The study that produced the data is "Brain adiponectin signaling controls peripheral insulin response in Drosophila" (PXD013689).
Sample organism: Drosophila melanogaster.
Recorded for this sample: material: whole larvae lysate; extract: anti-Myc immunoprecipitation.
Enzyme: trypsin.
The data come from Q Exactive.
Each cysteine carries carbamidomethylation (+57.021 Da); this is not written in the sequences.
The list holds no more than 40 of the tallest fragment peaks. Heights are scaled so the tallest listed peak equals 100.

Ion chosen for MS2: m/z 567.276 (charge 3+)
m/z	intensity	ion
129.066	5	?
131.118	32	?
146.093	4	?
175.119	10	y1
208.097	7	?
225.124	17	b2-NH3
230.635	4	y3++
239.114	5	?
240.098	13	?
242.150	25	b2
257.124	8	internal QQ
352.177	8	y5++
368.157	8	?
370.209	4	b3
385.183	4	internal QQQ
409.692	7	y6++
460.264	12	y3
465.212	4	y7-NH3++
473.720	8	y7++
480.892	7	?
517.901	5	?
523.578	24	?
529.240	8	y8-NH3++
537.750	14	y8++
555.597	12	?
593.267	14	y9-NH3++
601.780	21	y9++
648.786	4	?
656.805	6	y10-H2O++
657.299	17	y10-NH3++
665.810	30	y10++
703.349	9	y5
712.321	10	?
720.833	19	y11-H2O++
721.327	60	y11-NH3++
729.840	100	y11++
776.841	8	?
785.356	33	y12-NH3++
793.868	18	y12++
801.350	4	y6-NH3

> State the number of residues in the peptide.
The peptide is 13 residues long.

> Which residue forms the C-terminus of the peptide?
Residue: arginine (R).

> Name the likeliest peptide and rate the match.
LQQQQQQDQDRER, confident